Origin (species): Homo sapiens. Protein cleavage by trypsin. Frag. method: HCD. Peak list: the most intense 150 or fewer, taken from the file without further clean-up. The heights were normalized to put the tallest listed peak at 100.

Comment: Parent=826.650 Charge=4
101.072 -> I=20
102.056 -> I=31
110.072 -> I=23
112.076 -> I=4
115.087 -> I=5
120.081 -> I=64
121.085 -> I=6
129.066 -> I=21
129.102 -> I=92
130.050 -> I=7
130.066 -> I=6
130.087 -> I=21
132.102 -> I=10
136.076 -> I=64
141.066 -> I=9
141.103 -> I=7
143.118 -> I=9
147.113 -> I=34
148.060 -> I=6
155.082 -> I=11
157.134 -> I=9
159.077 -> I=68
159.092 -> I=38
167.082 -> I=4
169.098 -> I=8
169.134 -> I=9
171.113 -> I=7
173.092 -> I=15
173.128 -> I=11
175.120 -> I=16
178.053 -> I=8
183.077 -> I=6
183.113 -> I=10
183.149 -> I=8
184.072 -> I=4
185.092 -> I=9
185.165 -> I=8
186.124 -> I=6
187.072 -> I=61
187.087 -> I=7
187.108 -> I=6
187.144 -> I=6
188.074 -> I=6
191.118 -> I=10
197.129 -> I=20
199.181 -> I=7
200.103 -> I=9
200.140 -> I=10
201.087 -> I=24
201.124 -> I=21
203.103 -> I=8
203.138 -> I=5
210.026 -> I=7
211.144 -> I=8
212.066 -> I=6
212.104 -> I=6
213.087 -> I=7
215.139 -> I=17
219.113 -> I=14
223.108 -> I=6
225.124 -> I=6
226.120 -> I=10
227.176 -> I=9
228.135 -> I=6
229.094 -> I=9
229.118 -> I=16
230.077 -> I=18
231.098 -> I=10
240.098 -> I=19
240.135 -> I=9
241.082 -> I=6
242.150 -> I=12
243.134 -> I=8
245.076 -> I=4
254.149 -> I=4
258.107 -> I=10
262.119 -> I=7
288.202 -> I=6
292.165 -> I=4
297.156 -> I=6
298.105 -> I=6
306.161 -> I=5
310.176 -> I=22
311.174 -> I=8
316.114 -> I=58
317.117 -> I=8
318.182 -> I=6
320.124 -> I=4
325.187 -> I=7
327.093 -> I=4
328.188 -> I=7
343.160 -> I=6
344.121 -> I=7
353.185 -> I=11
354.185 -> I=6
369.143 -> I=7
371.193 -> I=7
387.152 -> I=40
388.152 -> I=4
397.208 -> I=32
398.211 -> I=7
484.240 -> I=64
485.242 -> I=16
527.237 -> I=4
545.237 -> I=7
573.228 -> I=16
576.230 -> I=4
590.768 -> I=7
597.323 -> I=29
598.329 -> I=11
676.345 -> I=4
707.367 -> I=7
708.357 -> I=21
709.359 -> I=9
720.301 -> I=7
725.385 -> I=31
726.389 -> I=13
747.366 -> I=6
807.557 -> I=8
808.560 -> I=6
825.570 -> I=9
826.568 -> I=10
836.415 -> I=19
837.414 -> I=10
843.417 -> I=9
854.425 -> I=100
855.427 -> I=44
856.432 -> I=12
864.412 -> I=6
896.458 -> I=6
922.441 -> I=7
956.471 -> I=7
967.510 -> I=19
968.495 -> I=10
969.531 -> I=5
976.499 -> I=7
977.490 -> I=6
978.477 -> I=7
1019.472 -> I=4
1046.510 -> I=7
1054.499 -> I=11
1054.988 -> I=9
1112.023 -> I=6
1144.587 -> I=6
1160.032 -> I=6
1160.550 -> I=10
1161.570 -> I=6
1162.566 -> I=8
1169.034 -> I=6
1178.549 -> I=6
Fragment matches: 147.113 = y1 +K, 310.176 = y2 +Y, 397.208 = y3 +S, 484.240 = y4 +S, 597.323 = y5 +I, 725.385 = y6 +Q, 854.425 = y7 +E, 967.510 = y8 +I, 187.072 = b2 +DA, 316.114 = b3 +E, 387.152 = b4 +A, 573.228 = b5 +W, 720.301 = b6 +F, 1054.499 = b18++, 129.102 = y1-H2O, 130.087 = y1-NH3, 292.165 = y2-H2O, 707.367 = y6-H2O, 708.357 = y6-NH3, 836.415 = y7-H2O, 298.105 = b3-H2O, 369.143 = b4-H2O, 1160.032 = b20-NH3++, 159.077 = a2, 545.237 = a5, 173.092 = internal-AE-CO, 173.128 = internal-IS-CO, 183.077 = internal-AE-H2O, 183.113 = internal-IS-H2O, 185.092 = internal-TT-H2O, 187.144 = internal-LT-CO, 197.129 = internal-LT-H2O, 200.140 = internal-NI-CO, 201.087 = internal-AE, 201.124 = internal-IS, 203.103 = internal-TT, 213.087 = internal-TE-H2O, 215.139 = internal-LT, 225.124 = internal-EL-H2O, 228.135 = internal-NI, 229.094 = internal-NN, 229.118 = internal-ID, 230.077 = internal-DN, 231.098 = internal-TE, 240.098 = internal-EQ-H2O, 242.150 = internal-QI, 243.134 = internal-EL, 258.107 = internal-EQ, 262.119 = internal-FN, 343.160 = internal-IDN, 344.121 = internal-DNN, 353.185 = internal-IEQ-H2O, 371.193 = internal-IEQ, 101.072 = imm(Q), 102.056 = imm(E), 120.081 = imm(F), 136.076 = imm(Y), 159.092 = imm(W), 121.085 = imm(F) iso1, 317.117 = b3 iso1, 388.152 = b4 iso1, 398.211 = y3 iso1, 485.242 = y4 iso1, 598.329 = y5 iso1, 709.359 = y6-NH3 iso1, 726.389 = y6 iso1, 837.414 = y7-H2O iso1, 855.427 = y7 iso1, 856.432 = y7 iso2
Proposed peptide: DAEAWFNEKSKELTTEIDNNIEQISSYK isolated at M+1 (confidence 85%)
Modified residues: none | Molecular formula: C144H220N36O53 | Calculated mass: 3301.5626 Da | Bonds covered: 14 of 27 | Protein match: Keratin, type I cytoskeletal 10 (KRT10, P13645) | Residues: 335-362 | Species: Homo sapiens | Measured neutral mass: 3302.571 Da (M+1 peak)